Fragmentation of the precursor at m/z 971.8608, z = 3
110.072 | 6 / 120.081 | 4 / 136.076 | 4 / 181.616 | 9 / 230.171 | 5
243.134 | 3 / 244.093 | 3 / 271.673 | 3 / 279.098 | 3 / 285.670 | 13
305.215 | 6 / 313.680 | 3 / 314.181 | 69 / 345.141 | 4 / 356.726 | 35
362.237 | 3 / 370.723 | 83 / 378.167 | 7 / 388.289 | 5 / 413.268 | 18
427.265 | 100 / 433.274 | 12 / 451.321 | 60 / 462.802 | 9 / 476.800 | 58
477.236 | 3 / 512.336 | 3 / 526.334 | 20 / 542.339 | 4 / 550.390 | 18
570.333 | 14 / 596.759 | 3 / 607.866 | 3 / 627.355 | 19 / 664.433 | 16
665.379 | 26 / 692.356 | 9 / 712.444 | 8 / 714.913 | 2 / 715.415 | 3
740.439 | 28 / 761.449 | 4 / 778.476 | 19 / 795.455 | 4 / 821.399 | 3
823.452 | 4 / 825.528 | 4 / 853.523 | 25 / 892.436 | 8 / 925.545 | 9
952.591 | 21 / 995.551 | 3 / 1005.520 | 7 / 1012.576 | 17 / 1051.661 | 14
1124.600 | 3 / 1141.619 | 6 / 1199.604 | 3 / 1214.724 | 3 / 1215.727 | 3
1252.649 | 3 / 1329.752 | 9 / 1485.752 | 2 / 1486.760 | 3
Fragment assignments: 110.072 (imm. H) | 120.081 (imm. F) | 136.076 (imm. Y) | 244.093 (int DQ) | 279.098 (int YD) | 285.670 (b3++) | 305.215 (whole tag) | 314.181 (b4++) | 345.141 (int TDQ) | 362.237 (b1+) | 370.723 (b5++) | 378.167 (int VYD) | 427.265 (b6++) | 433.274 (b2+) | 451.321 (y1+) | 476.800 (b7++) | 477.236 (int VVYD) | 526.334 (b8++) | 542.339 (a3+) | 550.390 (y2+) | 570.333 (b3+) | 607.866 (b9++) | 627.355 (b4+) | 664.433 (y3+) | 665.379 (b10++) | 712.444 (a5+) | 714.913 (b11++) | 715.415 (b11++ isotope) | 740.439 (b5+) | 761.449 (y4-NH3+) | 778.476 (y4+) | 825.528 (a6+) | 853.523 (b6+) | 925.545 (y5+) | 952.591 (b7+) | 995.551 (y6-NH3+) | 1012.576 (y6+) | 1051.661 (b8+) | 1124.600 (y7-NH3+) | 1141.619 (y7+) | 1214.724 (b9+) | 1215.727 (b9+ isotope) | 1252.649 (y8-NH3+) | 1329.752 (b10+) | 1485.752 (y10+) | 1486.760 (y10+ isotope)
Assignment: [TMTpro]-GAHGIIVVYDVTDQESFNNVK[TMTpro] 0.99
Mods: a TMTpro tag on the N-terminus and a TMTpro tag on K21
Elemental formula: C118[13C]14H207N29[15N]4O40
Theoretical neutral mass: 2912.5529 Da
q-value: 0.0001
Stretches of unproven order: T12-Q14

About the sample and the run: The material is from Mus musculus. The study tests whether chronic continuous hypoxia (11% oxygen) prevents neurodegeneration in a mouse Parkinson's disease model made by intrastriatal injection of alpha-synuclein preformed fibrils, with alpha-synuclein monomer as the control. Substantia nigra proteomes and phosphoproteomes from four groups (monomer or fibril injection, each under normoxia or hypoxia) were quantified by TMTpro multiplexing. Digestion was done with trypsin. Note that fragmentation was by HCD.